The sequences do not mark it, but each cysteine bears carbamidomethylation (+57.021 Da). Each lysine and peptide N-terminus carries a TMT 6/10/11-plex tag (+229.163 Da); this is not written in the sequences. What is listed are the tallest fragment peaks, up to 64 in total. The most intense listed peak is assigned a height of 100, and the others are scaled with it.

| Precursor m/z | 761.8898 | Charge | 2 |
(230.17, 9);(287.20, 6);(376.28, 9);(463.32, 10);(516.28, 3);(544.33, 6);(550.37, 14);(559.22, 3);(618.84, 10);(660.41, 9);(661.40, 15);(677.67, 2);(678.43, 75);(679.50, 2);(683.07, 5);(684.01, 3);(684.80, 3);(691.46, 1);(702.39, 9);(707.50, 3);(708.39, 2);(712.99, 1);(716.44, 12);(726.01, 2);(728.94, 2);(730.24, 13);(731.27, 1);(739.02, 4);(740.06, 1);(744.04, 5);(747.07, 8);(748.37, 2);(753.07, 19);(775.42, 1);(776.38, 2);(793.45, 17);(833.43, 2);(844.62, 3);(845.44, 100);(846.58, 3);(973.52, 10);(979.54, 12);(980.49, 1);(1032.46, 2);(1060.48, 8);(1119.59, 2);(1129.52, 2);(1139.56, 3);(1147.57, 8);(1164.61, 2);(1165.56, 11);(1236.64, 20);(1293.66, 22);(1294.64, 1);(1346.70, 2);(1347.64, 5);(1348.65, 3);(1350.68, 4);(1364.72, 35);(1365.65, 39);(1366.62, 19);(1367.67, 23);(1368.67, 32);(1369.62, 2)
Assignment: GPCWDQSSK
Posterior probability: 0.99
Runners-up: nothing close
Molecular formula: C60[13C]8H105N15[15N]2O20S
Calculated mass: 1521.7652 Da
Precursor mass error: -0.1 ppm
Explained intensity: 58%
Bonds covered: 8 of 8
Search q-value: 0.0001
Source protein: PIN2/TERF1-interacting telomerase inhibitor 1 (PINX1, Q96BK5)
Protein positions: 263-271
Taxon: Homo sapiens
Observed mass: 1521.765 Da
Residues the ladder does not order: none
Annotated peaks:
376.28: y1+
463.32: y2+
550.37: y3+
678.43: y4+
793.45: y5+
979.54: y6+
1139.56: y7+
1236.64: y8+
618.84: y8++
287.20: b1+
544.33: b3+
730.24: b4+
845.44: b5+
973.52: b6+
1060.48: b7+
1147.57: b8+
660.41: y4-H2O+
661.40: y4-NH3+
775.42: y5-H2O+
1129.52: b8-H2O+
516.28: a3+
702.39: a4+
753.07: precursor-H2O++
679.50: y4+ iso1
731.27: b4+ iso1
846.58: b5+ iso1
980.49: y6+ iso1

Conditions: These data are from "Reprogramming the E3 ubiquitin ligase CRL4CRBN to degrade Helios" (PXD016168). Source organism: Homo sapiens. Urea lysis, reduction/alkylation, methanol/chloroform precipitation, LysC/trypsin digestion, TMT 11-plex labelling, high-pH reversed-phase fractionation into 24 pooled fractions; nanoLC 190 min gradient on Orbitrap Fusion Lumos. The sample: run type: fraction series; strain: Jurkat; material: cells; health: T-cell acute lymphoblastic leukemia cell line; time: 4 hours; tmt channels: vehicle (DMSO) x3, ALV1 1 µM, ALV2 1 µM; fraction: 10. The digesting enzyme was trypsin. Instrument and fragmentation method: Orbitrap Fusion Lumos, CID. Expect fragment mass errors of up to 0.5 m/z.